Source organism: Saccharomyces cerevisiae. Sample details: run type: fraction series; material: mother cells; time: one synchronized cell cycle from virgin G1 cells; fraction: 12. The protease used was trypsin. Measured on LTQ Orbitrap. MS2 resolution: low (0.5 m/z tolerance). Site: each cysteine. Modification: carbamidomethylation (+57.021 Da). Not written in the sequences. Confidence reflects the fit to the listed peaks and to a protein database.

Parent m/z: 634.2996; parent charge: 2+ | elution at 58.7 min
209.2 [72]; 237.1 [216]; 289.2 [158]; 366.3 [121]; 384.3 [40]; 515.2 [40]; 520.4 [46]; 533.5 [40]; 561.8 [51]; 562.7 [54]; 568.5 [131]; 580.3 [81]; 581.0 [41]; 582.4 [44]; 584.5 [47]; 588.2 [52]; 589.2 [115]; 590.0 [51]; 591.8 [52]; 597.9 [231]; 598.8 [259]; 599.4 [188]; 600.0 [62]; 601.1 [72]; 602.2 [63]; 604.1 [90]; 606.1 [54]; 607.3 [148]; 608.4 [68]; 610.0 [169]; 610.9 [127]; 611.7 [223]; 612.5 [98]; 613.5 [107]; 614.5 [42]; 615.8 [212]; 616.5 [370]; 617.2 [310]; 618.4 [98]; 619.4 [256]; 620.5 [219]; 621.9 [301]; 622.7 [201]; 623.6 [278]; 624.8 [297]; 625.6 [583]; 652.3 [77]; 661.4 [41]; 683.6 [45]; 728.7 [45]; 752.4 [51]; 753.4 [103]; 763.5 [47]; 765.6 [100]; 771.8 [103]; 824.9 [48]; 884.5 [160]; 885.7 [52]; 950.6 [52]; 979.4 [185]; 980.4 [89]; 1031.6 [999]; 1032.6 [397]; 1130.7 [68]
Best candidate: HVFMTFTDNR
Probability: 0.99
Explained intensity: 40%; Bond coverage: 7 of 9; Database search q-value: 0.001; Protein match: Nucleoporin NUP170 (NUP170, P38181); Species: Saccharomyces cerevisiae; Order not fixed by the main ion series: T7-D8, N9-R10
Peak labels: {"y8": 1031.6, "parent-H2O++": 625.6, "y8 13C": 1032.6, "b5": 616.5, "b2": 237.1, "b8": 979.4, "y7": 884.5, "y2": 289.2, "b3-H2O": 366.3, "y6": 753.4, "b8 13C": 980.4, "y5": 652.3, "a2": 209.2, "y9": 1130.7, "b6": 763.5, "b4": 515.2, "b3": 384.3}